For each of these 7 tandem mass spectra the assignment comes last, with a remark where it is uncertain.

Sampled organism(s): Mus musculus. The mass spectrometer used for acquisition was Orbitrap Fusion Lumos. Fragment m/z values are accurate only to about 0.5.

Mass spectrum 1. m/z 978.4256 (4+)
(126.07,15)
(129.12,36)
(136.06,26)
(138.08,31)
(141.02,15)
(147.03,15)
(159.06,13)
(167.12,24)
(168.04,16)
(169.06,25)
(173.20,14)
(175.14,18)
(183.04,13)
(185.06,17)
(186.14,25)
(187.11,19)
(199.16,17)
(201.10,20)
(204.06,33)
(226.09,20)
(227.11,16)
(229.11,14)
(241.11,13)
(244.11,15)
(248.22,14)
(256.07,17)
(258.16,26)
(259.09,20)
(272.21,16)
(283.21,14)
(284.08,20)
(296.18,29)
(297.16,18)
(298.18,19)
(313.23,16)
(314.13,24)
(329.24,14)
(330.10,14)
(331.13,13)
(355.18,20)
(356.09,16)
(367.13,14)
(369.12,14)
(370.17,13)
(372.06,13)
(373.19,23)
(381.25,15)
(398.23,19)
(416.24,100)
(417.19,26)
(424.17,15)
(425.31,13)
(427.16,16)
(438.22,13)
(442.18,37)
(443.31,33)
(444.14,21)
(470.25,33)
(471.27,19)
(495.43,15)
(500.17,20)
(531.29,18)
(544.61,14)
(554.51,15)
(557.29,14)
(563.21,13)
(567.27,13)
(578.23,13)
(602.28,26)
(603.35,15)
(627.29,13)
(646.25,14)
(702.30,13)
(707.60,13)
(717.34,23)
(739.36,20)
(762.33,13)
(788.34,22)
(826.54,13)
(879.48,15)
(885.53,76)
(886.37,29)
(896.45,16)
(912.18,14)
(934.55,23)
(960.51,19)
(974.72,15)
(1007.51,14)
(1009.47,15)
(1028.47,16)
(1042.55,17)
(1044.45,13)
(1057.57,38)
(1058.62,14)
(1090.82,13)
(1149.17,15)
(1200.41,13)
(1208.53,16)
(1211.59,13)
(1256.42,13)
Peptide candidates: no peptide assigned

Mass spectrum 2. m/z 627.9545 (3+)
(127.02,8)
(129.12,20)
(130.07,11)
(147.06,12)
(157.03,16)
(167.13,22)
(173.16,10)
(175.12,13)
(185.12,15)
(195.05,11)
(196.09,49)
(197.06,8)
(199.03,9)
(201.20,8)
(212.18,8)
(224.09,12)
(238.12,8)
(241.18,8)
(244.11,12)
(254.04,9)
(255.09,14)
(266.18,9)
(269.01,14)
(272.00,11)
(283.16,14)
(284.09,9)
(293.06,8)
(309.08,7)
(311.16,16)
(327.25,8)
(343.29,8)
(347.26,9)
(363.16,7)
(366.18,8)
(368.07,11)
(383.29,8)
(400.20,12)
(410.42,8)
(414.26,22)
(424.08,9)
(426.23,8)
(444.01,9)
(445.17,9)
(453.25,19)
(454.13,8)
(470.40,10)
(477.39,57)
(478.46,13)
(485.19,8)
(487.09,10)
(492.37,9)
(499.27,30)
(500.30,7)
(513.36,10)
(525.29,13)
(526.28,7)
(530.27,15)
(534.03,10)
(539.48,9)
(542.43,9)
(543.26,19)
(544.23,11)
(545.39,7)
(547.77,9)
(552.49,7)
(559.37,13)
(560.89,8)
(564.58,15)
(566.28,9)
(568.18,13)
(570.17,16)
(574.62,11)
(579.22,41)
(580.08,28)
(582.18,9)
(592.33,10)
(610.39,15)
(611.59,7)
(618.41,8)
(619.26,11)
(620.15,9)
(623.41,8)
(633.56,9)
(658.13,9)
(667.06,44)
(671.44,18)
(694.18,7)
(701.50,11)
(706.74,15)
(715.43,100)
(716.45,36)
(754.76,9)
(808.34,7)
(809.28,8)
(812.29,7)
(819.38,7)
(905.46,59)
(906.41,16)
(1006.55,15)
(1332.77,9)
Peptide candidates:
- TS[Phospho]PSPPTQTPHQEAAPR	80%
- TSPS[Phospho]PPTQTPHQEAAPR	10%
- T[Phospho]SPSPPTQTPHQEAAPR	5%
Assigned peaks (top candidate): 175.12 = y1 | 241.18 = a2 | 269.01 = b2 | 343.29 = y3 | 366.18 = b3 | 414.26 = y4 | 453.25 = b4 or y8^2 | 477.39 = y13^3 | 525.29 = y5-H2O | 543.26 = y5 | 618.41 = y11^2 | 619.26 = a6 | 667.06 = y12^2 | 671.44 = y6 | 715.43 = y13^2 | 808.34 = y7 | 905.46 = y8 | 906.41 = y8 isotope | 1006.55 = y9 | 1332.77 = y12

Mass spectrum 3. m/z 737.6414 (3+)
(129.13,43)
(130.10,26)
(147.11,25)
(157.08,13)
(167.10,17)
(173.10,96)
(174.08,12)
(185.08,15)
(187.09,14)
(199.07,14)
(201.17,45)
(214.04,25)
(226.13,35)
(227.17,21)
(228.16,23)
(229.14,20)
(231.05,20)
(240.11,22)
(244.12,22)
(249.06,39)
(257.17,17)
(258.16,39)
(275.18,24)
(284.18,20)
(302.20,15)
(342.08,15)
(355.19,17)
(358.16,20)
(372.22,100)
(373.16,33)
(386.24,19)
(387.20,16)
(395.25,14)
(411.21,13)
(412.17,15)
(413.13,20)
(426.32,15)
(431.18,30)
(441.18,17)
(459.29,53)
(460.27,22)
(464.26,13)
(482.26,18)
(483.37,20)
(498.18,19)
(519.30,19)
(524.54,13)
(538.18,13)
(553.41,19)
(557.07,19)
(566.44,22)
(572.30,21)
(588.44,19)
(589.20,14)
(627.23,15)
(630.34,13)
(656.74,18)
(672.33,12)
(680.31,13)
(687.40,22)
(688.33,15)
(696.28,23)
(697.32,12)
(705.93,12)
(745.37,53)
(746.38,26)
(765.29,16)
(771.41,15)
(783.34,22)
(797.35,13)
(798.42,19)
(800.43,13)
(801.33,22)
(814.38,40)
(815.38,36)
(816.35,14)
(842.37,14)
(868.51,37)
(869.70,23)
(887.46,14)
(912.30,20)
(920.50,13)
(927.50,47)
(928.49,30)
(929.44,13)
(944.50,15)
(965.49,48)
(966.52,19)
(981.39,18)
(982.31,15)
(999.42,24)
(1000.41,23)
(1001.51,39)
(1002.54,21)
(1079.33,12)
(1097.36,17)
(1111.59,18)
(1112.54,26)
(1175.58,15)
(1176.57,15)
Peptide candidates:
- SESHGESSS[Phospho]ELGEQDLSPQK	80%
- SESHGESS[Phospho]SELGEQDLSPQK	10%
- SESHGES[Phospho]SSELGEQDLSPQK	10%
Assigned peaks (top candidate): 129.13 = y1-H2O | 147.11 = y1 | 199.07 = b2-H2O | 257.17 = y2-H2O | 258.16 = y2-NH3 | 275.18 = y2 | 355.19 = y3-NH3 | 372.22 = y3 | 373.16 = y3 isotope | 413.13 = a4 | 441.18 = b4 | 459.29 = y4 | 460.27 = y4 isotope | 498.18 = b5 | 572.30 = y5 | 627.23 = b6 | 687.40 = y6 | 696.28 = b7-H2O | 697.32 = b7-H2O isotope | 705.93 = y12^2 | 771.41 = b15-H3PO4^2 | 783.34 = b8-H2O | 798.42 = y7-NH3 | 801.33 = b8 | 815.38 = y7 | 816.35 = y7 isotope | 920.50 = b17^2 | 944.50 = y8 | 1001.51 = y9 | 1002.54 = y9 isotope | 1079.33 = b10-H2O | 1097.36 = b10

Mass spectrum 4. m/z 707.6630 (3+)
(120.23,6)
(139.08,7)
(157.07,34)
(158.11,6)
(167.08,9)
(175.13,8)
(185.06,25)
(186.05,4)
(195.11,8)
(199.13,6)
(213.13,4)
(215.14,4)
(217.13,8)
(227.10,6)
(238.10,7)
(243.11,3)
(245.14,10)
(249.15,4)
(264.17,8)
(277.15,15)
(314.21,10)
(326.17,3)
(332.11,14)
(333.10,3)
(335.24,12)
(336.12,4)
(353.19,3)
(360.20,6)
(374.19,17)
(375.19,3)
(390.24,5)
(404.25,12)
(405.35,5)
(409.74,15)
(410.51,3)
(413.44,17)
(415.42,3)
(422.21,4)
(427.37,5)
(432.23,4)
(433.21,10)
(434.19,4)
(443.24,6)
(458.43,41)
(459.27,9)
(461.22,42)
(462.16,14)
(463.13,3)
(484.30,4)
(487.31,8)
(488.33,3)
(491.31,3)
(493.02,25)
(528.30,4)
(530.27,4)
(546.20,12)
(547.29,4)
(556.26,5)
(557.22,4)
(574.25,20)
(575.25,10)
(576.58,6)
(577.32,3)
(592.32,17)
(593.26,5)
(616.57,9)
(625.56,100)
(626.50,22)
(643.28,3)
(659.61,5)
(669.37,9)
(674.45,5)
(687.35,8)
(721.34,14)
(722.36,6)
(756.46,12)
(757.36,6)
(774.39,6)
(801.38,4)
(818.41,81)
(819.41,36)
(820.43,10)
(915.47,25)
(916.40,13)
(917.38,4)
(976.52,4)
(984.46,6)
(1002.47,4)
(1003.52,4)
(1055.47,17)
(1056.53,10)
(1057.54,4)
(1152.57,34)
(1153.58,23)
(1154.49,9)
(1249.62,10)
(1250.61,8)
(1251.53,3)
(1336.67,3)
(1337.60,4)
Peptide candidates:
- SPFEIISPPAS[Phospho]PPEMTGQR	99%
PTMs: phosphorylation on S11; Elemental formula: C90H142N23O32PS; Theoretical neutral mass: 2119.9650 Da; Order not shown by the fragments: S1-P2, E4-I6, P8-S11, M15-T16, G17-Q18
Assigned peaks: 120.23 = immonium F | 157.07 = a2 | 167.08 = b2-H2O | 175.13 = y1 | 185.06 = b2 | 314.21 = b3-H2O | 332.11 = b3 | 360.20 = y3 | 409.74 = y7^2 | 433.21 = a4 | 458.43 = y8^2 | 461.22 = y4 or b4 | 493.02 = y9-H3PO4^2 | 528.30 = y10-H3PO4^2 | 556.26 = b5-H2O | 574.25 = b5 or y5-H2O | 592.32 = y5 | 593.26 = y5 isotope | 625.56 = y12-H3PO4^2 or y11^2 | 669.37 = b6-H2O | 674.45 = y12^2 | 687.35 = b6 | 721.34 = y6 | 722.36 = y6 isotope | 756.46 = b14-H2O^2 or b7-H2O | 801.38 = y7-NH3 | 818.41 = y7 | 819.41 = y7 isotope | 915.47 = y8 | 916.40 = y8 isotope | 984.46 = y9-H3PO4 | 1055.47 = y10-H3PO4 | 1056.53 = y10-H3PO4 isotope | 1152.57 = y11-H3PO4 | 1249.62 = y12-H3PO4 | 1336.67 = y13-H3PO4

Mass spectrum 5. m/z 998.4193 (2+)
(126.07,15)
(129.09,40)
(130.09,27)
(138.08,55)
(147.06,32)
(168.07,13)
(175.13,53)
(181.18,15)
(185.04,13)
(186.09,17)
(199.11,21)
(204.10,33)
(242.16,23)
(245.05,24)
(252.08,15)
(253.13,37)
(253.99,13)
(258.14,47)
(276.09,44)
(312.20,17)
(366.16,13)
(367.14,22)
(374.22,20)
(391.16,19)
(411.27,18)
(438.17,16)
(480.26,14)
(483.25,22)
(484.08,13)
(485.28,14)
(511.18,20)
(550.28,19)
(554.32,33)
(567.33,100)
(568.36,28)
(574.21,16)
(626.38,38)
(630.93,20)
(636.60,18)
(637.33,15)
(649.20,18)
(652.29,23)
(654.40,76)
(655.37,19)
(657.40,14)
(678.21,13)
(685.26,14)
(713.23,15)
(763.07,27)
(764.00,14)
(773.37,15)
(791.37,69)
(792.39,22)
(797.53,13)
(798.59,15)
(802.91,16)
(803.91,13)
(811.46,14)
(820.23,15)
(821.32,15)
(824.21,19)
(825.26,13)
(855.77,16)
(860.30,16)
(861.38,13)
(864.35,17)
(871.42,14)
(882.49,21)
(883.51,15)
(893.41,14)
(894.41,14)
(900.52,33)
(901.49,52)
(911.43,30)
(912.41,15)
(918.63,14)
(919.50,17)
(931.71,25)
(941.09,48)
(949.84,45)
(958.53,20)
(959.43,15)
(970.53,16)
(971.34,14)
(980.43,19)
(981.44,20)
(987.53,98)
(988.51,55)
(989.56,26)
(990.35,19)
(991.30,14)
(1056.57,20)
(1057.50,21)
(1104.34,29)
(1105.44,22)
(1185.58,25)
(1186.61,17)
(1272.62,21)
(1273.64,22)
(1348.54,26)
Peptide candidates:
- STANHDSES[Phospho]PVHSPSAHR	90%
- STANHDS[Phospho]ESPVHSPSAHR	5%
PTMs: phosphorylation on S9; Elemental formula: C77H119N28O33P; Theoretical neutral mass: 1994.8232 Da; Order not shown by the fragments: S1-N4, E8-S9, P10-V11, P14-A16
Assigned peaks (top candidate): 175.13 = y1 | 242.16 = b3-H2O | 312.20 = y2 | 374.22 = b4 | 483.25 = a5 | 511.18 = b5 | 550.28 = y5-NH3 | 554.32 = b11-H3PO4^2 | 567.33 = y5 | 568.36 = y5 isotope | 626.38 = b6 | 637.33 = y6-NH3 | 654.40 = y6 | 655.37 = y6 isotope | 713.23 = b7 | 773.37 = y7-H2O | 791.37 = y7 | 792.39 = y7 isotope | 911.43 = b9-H3PO4 or b17^2 | 949.84 = p-H3PO4^2 | 970.53 = y9-NH3 | 987.53 = y9 | 988.51 = y9 isotope | 1056.57 = y10-H3PO4 | 1185.58 = y11-H3PO4 | 1186.61 = y11-H3PO4 isotope | 1272.62 = y12-H3PO4

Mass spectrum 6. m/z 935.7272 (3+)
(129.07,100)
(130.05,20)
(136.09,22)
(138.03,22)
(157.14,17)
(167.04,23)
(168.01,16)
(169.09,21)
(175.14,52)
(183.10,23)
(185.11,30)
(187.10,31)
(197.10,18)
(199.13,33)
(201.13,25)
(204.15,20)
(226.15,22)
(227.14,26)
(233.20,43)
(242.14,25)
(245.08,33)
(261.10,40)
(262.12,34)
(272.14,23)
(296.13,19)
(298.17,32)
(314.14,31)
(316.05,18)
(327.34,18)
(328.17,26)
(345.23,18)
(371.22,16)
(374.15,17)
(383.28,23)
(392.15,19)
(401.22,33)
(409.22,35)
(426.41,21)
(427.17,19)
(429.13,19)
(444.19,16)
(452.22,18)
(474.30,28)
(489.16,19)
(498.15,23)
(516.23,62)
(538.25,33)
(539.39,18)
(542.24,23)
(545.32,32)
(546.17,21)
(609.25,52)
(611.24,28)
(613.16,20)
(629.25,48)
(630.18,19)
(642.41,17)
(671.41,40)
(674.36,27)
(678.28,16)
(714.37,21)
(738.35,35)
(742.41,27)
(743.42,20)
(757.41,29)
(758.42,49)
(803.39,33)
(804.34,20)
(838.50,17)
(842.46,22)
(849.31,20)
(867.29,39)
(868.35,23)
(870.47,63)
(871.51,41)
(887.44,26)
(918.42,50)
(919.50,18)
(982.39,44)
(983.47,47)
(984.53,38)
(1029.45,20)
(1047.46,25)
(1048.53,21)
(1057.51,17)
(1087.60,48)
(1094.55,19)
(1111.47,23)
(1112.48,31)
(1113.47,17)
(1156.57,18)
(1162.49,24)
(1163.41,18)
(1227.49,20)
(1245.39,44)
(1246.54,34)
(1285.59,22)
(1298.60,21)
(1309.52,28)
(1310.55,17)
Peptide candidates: no peptide assigned

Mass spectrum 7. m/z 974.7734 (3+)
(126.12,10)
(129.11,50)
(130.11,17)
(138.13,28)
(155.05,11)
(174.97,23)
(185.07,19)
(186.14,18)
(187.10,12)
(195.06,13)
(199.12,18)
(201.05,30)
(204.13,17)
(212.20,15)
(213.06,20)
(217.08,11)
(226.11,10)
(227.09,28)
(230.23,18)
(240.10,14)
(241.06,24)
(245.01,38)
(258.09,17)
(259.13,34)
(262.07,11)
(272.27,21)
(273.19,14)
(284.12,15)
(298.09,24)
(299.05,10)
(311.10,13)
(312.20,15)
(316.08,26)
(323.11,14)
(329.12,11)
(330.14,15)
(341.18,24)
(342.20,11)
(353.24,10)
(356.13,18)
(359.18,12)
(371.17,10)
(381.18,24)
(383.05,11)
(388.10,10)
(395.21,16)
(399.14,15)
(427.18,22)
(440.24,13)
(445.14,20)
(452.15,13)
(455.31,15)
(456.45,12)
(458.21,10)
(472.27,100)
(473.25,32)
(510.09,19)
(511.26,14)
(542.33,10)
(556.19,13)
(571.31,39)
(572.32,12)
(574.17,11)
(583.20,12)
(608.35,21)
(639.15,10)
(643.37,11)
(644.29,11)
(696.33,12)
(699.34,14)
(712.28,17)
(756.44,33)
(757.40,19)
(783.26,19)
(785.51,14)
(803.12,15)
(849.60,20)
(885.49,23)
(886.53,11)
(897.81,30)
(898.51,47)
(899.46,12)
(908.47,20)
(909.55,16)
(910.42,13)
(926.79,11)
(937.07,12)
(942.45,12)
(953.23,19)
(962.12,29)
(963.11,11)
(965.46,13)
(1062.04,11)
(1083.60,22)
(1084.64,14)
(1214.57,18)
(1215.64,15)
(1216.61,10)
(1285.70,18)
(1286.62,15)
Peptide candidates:
- EDAEEQTVKPGPEEAMS[Phospho]EEGKVPLSR	99%
PTMs: phosphorylation on S17; Elemental formula: C118H193N32O50PS; Theoretical neutral mass: 2921.3002 Da; Order not shown by the fragments: E1-D2, Q6-P10, G11-E18, P23-L24
Assigned peaks: 174.97 = y1 | 217.08 = a2 | 245.01 = b2 | 262.07 = y2 | 298.09 = b3-H2O | 316.08 = b3 | 445.14 = b4 | 472.27 = y4 | 473.25 = y4 isotope | 556.19 = b5-H2O | 571.31 = y5 | 572.32 = y5 isotope | 574.17 = b5 | 699.34 = y6 | 756.44 = y7 | 757.40 = y7 isotope | 885.49 = y8 | 886.53 = y8 isotope | 898.51 = y16^2 | 942.45 = p-H3PO4^3 | 962.12 = y18-H3PO4^2 | 1214.57 = y11-H3PO4 | 1215.64 = y11-H3PO4 isotope | 1285.70 = y12-H3PO4 | 1286.62 = y12-H3PO4 isotope